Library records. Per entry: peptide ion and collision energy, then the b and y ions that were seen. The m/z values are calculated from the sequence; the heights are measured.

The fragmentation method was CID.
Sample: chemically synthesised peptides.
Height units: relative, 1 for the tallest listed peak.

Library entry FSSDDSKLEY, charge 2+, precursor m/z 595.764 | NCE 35
[182.081,0.31] "y1"
[235.108,0.24] "b2"
[311.124,0.04] "y2"
[322.140,0.02] "b3"
[424.208,0.05] "y3"
[437.167,0.09] "b4"
[440.706,0.03] "b8++"
[478.714,0.14] "y8++"
[505.227,1.00] "b9++"
[522.230,0.14] "y9++"
[552.303,0.23] "y4"
[639.335,0.30] "y5"
[754.362,0.14] "y6"
[767.321,0.09] "b7"
[869.389,0.12] "y7"
[880.405,0.29] "b8"
[956.421,0.74] "y8"
[1009.447,0.90] "b9"
[1043.453,0.10] "y9"

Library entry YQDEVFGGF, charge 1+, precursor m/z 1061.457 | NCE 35
[407.156,0.16] "b3"
[427.198,0.21] "y4"
[526.266,0.13] "y5"
[536.199,0.17] "b4"
[635.267,0.89] "b5"
[655.309,0.06] "y6"
[770.336,0.17] "y7"
[782.336,0.60] "b6"
[839.357,0.44] "b7"
[896.378,1.00] "b8"
[898.394,0.02] "y8"

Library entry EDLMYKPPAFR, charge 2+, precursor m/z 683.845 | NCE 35
[245.077,0.04] "b2"
[294.169,0.01] "y5++"
[358.161,0.12] "b3"
[439.748,0.02] "y7++"
[489.201,0.05] "b4"
[490.277,0.05] "y4"
[505.268,0.08] "y8++"
[523.255,0.02] "b9++"
[561.810,0.57] "y9++"
[587.330,1.00] "y5"
[619.324,0.09] "y10++"
[652.265,0.12] "b5"
[715.425,0.28] "y6"
[780.360,0.02] "b6"
[878.488,0.29] "y7"
[1009.529,0.06] "y8"
[1192.571,0.01] "b10"

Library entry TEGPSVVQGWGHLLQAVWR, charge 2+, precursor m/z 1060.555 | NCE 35
[361.198,0.14] "y2"
[385.172,0.04] "b4"
[460.267,0.10] "y3"
[472.204,0.02] "b5"
[531.304,0.19] "y4"
[540.309,0.03] "y9++"
[571.272,0.07] "b6"
[618.294,0.06] "b12++"
[633.349,0.12] "y10++"
[659.362,0.19] "y5"
[661.859,0.04] "y11++"
[670.341,0.18] "b7"
[674.836,0.07] "b13++"
[725.889,0.07] "y12++"
[731.378,0.09] "b14++"
[772.446,0.42] "y6"
[775.423,0.09] "y13++"
[795.407,0.03] "b15++"
[798.399,0.04] "b8"
[824.957,0.08] "y14++"
[830.926,0.21] "b16++"
[855.421,0.16] "b9"
[868.473,0.05] "y15++"
[880.460,0.07] "b17++"
[885.531,0.36] "y7"
[917.000,0.44] "y16++"
[945.510,1.00] "y17++"
[973.500,0.14] "b18++"
[1010.032,0.06] "y18++"
[1022.589,0.43] "y8"
[1041.500,0.32] "b10"
[1079.611,0.59] "y9"
[1098.521,0.07] "b11"
[1235.580,0.23] "b12"
[1265.690,0.32] "y10"
[1322.712,0.63] "y11"
[1348.664,0.20] "b13"
[1450.770,0.40] "y12"
[1461.749,0.21] "b14"
[1549.839,0.50] "y13"
[1589.807,0.22] "b15"
[1648.907,0.09] "y14"
[1660.844,0.10] "b16"
[1735.939,0.03] "y15"
[1759.913,0.22] "b17"
[1890.013,0.01] "y17"
[1945.992,0.23] "b18"

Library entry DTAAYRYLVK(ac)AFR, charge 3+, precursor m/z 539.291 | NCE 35
[175.119,0.02] "y1"
[217.082,0.08] "b2"
[282.169,0.06] "y4++"
[288.119,0.04] "b3"
[322.187,0.12] "y2"
[331.703,0.07] "y5++"
[339.664,0.01] "b6++"
[359.156,0.09] "b4"
[388.245,0.02] "y6++"
[393.224,0.20] "y3"
[421.196,0.03] "b7++"
[469.777,0.05] "y7++"
[477.738,0.19] "b8++"
[522.219,0.31] "b5"
[527.272,0.28] "b9++"
[547.827,0.10] "y8++"
[563.330,0.26] "y4"
[612.325,0.26] "b10++"
[629.359,0.47] "y9++"
[647.843,0.23] "b11++"
[662.398,0.19] "y5"
[664.877,0.50] "y10++"
[678.321,0.03] "b6"
[700.396,1.00] "y11++"
[721.377,0.04] "b12++"
[775.482,0.03] "y6"
[841.384,0.02] "b7"
[954.468,0.05] "b8"
[1053.536,0.03] "b9"

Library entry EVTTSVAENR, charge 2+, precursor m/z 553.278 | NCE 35
[175.119,0.02] "y1"
[229.118,0.06] "b2"
[289.162,0.20] "y2"
[330.166,0.04] "b3"
[388.698,0.05] "y7++"
[418.204,0.31] "y3"
[431.214,0.03] "b4"
[439.222,0.21] "y8++"
[489.242,1.00] "y4"
[518.246,0.07] "b5"
[588.310,0.31] "y5"
[617.314,0.10] "b6"
[675.342,0.35] "y6"
[688.351,0.04] "b7"
[776.390,0.17] "y7"
[817.394,0.03] "b8"
[877.437,0.34] "y8"

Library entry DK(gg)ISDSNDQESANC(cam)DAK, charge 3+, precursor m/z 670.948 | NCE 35
[218.150,0.04] "y2"
[333.177,0.04] "y3"
[339.647,0.08] "y6++"
[358.172,0.18] "b2"
[383.163,0.07] "y7++"
[447.685,0.04] "y8++"
[471.256,0.41] "b3"
[493.208,0.18] "y4"
[495.212,0.10] "b8++"
[511.714,0.11] "y9++"
[558.288,0.15] "b4"
[559.241,0.33] "b9++"
[569.227,0.09] "y10++"
[607.250,0.60] "y5"
[623.763,0.75] "b10++"
[626.249,0.07] "y11++"
[673.315,0.03] "b5"
[678.288,0.35] "y6"
[702.797,0.13] "b12++"
[727.278,0.07] "y13++"
[760.347,0.24] "b6"
[765.320,1.00] "y7"
[770.794,0.42] "y14++"
[827.336,0.38] "y15++"
[839.834,0.05] "b14++"
[874.390,0.09] "b7"
[894.362,0.37] "y8"
[897.348,0.09] "b15++"
[932.866,0.10] "b16++"
[989.417,0.11] "b8"
[1022.421,0.03] "y9"
[1117.476,0.07] "b9"
[1137.448,0.01] "y10"
[1246.518,0.04] "b10"

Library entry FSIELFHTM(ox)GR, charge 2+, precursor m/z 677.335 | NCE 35
[232.140,0.05] "y2"
[235.108,0.07] "b2"
[348.192,0.07] "b3"
[379.176,0.07] "y3"
[382.679,0.02] "y6++"
[439.221,0.07] "y7++"
[477.234,0.12] "b4"
[480.223,0.48] "y4"
[503.742,0.14] "y8++"
[560.284,0.43] "y9++"
[561.768,0.02] "b9++"
[590.318,0.17] "b5"
[603.800,0.21] "y10++"
[617.282,0.98] "y5"
[737.387,0.02] "b6"
[764.351,1.00] "y6"
[874.446,0.36] "b7"
[877.435,0.50] "y7"
[975.493,0.10] "b8"
[1006.477,0.31] "y8"
[1119.562,0.05] "y9"
[1122.529,0.10] "b9"
[1179.550,0.05] "b10"
[1206.594,0.05] "y10"